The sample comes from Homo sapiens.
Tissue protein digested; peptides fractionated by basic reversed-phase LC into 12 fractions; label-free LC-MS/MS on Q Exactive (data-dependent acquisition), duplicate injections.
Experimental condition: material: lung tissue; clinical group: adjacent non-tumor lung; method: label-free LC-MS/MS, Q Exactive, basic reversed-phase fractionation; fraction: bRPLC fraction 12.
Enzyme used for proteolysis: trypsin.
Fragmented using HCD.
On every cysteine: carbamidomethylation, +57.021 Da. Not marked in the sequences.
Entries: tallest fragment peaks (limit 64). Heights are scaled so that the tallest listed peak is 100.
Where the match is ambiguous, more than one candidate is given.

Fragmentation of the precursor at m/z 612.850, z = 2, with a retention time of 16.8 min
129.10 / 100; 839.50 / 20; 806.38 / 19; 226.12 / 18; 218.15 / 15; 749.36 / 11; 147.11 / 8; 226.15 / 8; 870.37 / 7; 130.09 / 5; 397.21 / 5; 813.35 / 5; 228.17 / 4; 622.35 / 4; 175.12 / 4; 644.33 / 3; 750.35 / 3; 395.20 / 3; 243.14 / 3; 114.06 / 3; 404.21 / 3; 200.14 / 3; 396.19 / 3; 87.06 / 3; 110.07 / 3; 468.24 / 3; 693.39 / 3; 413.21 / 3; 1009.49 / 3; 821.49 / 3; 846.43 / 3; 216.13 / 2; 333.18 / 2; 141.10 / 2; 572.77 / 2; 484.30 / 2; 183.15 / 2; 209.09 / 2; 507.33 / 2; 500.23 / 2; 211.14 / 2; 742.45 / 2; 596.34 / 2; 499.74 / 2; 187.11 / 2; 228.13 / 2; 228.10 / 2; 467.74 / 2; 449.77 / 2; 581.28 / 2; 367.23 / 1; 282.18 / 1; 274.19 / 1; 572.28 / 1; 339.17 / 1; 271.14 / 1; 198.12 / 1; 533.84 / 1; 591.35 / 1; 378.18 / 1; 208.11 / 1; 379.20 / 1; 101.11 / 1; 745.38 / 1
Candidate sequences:
1) [Carbamyl]-DVKPKPIADAK | high, 99%
Modified residues: carbamylation on the N-terminus
Elemental formula: C54H93N15O17
Share of listed intensity explained: 50%
Backbone bonds with an ion: 8 of 10
Protein match: Microtubule-associated protein 4 (MAP4, P27816)
Protein positions: 770-780
Precursor neutral mass: 1223.685 Da
Residues the ladder does not order: K5-I7
Peaks accounted for:
* 101.11 = imm K
* 129.10 = y1-H2O+
* 130.09 = y1-NH3+
* 147.11 = y1+
* 200.14 = y2-H2O+
* 218.15 = y2+
* 333.18 = y3+
* 404.21 = y4+
* 484.30 = y9++
* 533.84 = y10++
* 596.34 = y6-H2O+
* 742.45 = y7+
* 821.49 = b7+
* 839.50 = y8+